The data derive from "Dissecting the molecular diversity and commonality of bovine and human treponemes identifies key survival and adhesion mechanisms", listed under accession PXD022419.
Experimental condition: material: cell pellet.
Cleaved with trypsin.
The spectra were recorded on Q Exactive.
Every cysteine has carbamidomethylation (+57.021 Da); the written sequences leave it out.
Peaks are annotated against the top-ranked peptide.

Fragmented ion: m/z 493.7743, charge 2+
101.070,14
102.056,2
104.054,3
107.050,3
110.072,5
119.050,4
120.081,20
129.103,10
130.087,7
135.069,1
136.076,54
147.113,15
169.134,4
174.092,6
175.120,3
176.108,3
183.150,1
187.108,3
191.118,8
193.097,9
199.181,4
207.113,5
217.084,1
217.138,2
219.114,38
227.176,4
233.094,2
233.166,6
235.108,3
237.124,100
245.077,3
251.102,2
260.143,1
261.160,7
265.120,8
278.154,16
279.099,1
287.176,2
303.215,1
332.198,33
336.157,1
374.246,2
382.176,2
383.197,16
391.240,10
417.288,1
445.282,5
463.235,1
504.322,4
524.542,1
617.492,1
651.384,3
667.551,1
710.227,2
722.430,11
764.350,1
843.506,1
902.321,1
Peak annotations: 147.113 (y1 +K), 278.154 (y2 +M), 391.240 (y3 +L), 504.322 (y4 +L), 722.430 (y6 +AF), 265.120 (b2 +TY), 336.157 (b3 +A), 129.103 (y1-H2O), 130.087 (y1-NH3), 260.143 (y2-H2O), 237.124 (a2), 191.118 (internal AF-CO), 199.181 (internal LL-CO), 207.113 (internal YA-CO), 219.114 (internal AF), 227.176 (internal LL), 233.166 (internal FL-CO), 235.108 (internal YA), 261.160 (internal FL), 332.198 (internal AFL), 374.246 (internal FLL), 382.176 (internal YAF), 445.282 (internal AFLL), 104.054 (immonium M), 120.081 (immonium F), 136.076 (immonium Y)
Potential peptides:
- TYAFLLMK	0.99
PTMs: none | Formula: C48H75N9O11S | Calculated mass: 985.5307 Da | Share of listed intensity explained: 79% | Bonds covered: 6 of 7 | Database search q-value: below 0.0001 | Source protein: Uncharacterized protein (HMPREF9195_02278, A0AA87TE09) | Protein positions: 86-93 | Neutral mass: 985.534 Da | Order not shown by the fragments: T1-Y2